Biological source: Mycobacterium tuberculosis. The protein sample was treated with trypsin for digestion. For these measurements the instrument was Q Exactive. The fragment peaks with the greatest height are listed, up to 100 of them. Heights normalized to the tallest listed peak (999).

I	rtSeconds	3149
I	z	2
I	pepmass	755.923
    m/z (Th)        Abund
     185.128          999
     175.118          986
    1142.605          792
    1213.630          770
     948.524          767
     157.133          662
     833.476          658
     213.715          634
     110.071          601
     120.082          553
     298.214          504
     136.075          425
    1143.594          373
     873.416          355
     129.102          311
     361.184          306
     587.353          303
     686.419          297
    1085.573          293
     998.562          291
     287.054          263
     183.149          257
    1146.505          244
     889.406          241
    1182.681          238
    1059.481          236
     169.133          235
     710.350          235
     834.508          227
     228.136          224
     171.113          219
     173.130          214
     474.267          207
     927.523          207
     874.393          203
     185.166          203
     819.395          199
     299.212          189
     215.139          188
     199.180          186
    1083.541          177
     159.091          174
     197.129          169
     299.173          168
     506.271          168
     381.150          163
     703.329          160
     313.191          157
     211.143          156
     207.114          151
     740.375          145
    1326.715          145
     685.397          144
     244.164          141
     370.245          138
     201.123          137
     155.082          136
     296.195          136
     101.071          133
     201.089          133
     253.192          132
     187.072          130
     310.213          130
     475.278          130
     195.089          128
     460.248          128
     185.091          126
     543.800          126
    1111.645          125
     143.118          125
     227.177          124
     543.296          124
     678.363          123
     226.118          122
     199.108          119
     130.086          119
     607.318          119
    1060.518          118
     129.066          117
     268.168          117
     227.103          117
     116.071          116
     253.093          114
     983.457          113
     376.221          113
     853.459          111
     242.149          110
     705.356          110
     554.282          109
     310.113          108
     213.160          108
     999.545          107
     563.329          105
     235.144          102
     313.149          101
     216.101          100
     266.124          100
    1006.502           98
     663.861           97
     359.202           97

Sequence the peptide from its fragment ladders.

The precursor has m/z 755.923 and charge 2+, which gives a neutral mass of 1509.831 Da.

y ions, from the C-terminus, starting at water plus a proton (19.018):
y1 175.118: +156.100 = R
y? 361.184: +186.066 = a gap that fits W, or A + D, or E + G (order open)
y? 474.267: +113.083 = L/I
y? 587.353: +113.086 = L/I
y? 686.419: +99.066 = V
y? 833.476: +147.057 = F
y? 1085.573: +252.097 = a gap that fits D + H (order open)
y? 1142.605: +57.032 = G
y? 1213.630: +71.025 = A
y? 1326.715: +113.085 = L/I
MH+ exceeds the last y ion by 184.12, corresponding to a gap that fits A + L/I (order open)

b ions in order from the N-terminus, measured from a proton (1.007):
b2 185.128: +184.121 = a gap that fits A + L/I (order open)
b3 298.214: +113.086 = L/I
b? 563.329: +265.115 = a gap that fits H + Q (order open)
b? 678.363: +115.034 = D

Across the two ladders, b 563.329 to the complement of y 1085.573: 137.06 = H

The steps fix [gap 184.121]LAGHDFVLL[gap 186.066]R, where a mass stands for residues that they leave open. Leu and Ile weigh the same, so both are written L.

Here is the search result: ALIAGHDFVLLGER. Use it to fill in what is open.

184.121 = AL (calculated 184.121)
186.066 = GE (calculated 186.064)
The peptide's calculated mass is 1509.830 Da.

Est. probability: 0.99
Marked peaks: 175.12 -> y1, 361.18 -> y3, 474.27 -> y4, 587.35 -> y5, 686.42 -> y6, 833.48 -> y7, 948.52 -> y8, 1085.57 -> y9, 543.30 -> y9^2, 1142.61 -> y10, 1213.63 -> y11, 607.32 -> y11^2, 1326.72 -> y12, 663.86 -> y12^2, 185.13 -> b2, 298.21 -> b3, 563.33 -> b6, 678.36 -> b7, 157.13 -> a2, 101.07 -> internal AG-CO, 129.07 -> internal AG, 185.17 -> internal VL-CO, 187.07 -> internal GE, 195.09 -> internal GH, 199.18 -> internal LI-CO, 213.16 -> internal VL, 227.18 -> internal LI, 242.15 -> internal IAG, 253.09 -> internal HD, 266.12 -> internal AGH, 310.11 -> internal GHD, 381.15 -> internal AGHD, 110.07 -> immonium H, 120.08 -> immonium F, 543.80 -> y9^2 isotope
Further peaks fit a co-eluting peptide: GLGVALATAPEVAIAR/2 at m/z 754.94, with 171.11 -> b2, 228.14 -> b3, 927.52 -> y9, 998.56 -> y10, 1111.65 -> y11, 1182.68 -> y12